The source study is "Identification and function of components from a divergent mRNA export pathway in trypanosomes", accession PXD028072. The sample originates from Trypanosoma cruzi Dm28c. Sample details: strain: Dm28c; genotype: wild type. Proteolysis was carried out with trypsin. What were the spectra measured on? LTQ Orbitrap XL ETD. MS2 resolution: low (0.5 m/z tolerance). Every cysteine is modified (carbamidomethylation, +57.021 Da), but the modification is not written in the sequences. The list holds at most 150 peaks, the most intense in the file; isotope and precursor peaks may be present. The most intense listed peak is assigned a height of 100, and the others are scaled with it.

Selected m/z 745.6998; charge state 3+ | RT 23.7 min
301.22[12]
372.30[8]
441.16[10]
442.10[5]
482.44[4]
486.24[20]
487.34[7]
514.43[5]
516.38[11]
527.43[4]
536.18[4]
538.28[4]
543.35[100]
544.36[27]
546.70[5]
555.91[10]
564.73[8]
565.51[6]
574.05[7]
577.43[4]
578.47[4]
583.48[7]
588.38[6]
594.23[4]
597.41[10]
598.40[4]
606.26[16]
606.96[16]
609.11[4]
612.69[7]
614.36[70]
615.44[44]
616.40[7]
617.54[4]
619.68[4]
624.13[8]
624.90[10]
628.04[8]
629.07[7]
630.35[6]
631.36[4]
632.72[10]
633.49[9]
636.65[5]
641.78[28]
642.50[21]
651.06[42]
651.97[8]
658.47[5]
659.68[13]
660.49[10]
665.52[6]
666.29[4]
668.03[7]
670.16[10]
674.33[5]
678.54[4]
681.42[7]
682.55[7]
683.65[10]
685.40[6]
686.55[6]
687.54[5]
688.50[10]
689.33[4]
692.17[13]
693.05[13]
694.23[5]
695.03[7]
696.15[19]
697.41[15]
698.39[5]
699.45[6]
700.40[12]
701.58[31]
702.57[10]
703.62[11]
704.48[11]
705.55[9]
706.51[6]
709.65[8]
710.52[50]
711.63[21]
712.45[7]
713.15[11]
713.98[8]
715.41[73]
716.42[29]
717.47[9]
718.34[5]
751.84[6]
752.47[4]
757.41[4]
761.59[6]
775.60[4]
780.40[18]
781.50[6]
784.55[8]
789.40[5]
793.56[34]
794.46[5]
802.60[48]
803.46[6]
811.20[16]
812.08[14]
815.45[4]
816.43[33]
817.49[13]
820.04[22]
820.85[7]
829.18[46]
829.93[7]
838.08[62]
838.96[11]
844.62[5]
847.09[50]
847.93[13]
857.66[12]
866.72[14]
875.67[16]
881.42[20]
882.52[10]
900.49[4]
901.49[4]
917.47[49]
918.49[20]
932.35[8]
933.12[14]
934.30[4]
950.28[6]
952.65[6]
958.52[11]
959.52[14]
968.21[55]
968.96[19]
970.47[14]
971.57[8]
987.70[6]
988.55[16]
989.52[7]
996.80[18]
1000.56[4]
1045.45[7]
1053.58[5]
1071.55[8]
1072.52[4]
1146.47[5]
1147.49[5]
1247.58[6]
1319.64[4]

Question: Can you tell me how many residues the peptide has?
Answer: It has 25 residues.

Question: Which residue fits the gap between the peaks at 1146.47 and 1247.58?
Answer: The spacing comes out at 101.11. That corresponds to threonine (T), residue mass 101.05.

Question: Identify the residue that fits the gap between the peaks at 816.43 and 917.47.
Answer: With a residue mass of 101.05, threonine (T) matches the gap of 101.04.

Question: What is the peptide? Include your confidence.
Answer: KGAPQTSSSGGSTTATTTAGNAGPK [99%]

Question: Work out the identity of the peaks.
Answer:
  543.35 y6
  715.41 y8
  614.36 y7
  838.08 b19-18^2
  968.21 b22^2
  847.09 b19^2
  710.52 b16^2
  917.47 y10
  802.60 b18-18^2
  651.06 b15-18^2
  816.43 y9
  701.58 b16-18^2
  716.42 y8 iso1
  544.36 y6 iso1
  918.49 y10 iso1
  486.24 y5
  996.80 b23^2
  988.55 y11
  875.67 b20^2
  697.41 y8-18
  970.47 y11-18
  817.49 y9 iso1
  301.22 y3
  958.52 b11
  372.30 y4
  487.34 y5 iso1
  989.52 y11 iso1
  1247.58 b14
  1146.47 b13
  757.41 b8
  900.49 y10-17

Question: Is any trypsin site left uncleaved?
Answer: Yes: after K1 (1 in all).